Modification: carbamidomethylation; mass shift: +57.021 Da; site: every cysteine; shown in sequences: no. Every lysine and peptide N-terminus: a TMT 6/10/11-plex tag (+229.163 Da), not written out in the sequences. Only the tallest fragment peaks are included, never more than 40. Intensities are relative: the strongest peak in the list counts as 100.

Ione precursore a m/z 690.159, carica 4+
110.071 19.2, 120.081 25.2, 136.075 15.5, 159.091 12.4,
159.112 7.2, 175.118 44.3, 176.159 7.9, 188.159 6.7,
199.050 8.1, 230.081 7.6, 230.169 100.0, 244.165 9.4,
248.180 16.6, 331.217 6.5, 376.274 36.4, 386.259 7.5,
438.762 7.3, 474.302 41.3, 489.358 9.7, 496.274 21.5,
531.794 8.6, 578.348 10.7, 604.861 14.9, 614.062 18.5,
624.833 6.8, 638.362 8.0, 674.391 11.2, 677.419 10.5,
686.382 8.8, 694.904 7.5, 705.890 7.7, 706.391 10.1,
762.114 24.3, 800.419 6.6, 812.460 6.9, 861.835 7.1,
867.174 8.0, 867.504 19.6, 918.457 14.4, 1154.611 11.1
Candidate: TTIEEDKIVLKNPDLSVR (99%)
Mods: only the fixed ones | Share of listed intensity explained: 47% | Bonds covered: 9 of 17 | Protein: Actin-histidine N-methyltransferase (Setd3, Q91WC0) | Location: 443-460 | Residues the ladder does not order: T2-E4, E5-D6, V9-K11, P13-D14, L15-V17
Interpreted peaks: 175.118 (y1), 230.169 (intact tag), 331.217 (b1), 474.302 (y4), 614.062 (y12(3+)), 638.362 (b7(2+)), 674.391 (b4), 686.382 (y6), 694.904 (b8(2+)), 762.114 (b14(3+)), 800.419 (y7), 861.835 (b17(3+)), 918.457 (b6)

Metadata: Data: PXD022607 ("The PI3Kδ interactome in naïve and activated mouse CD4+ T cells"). The sample comes from Mus musculus. Recorded for this sample: material: CD4+ T cell blasts; extract: streptavidin affinity purification; mixed: p110δ-AviTag vs control pull-down, unstimulated vs TCR-stimulated. The peptides come from proteins digested with trypsin. These are HCD spectra acquired on Q Exactive Plus.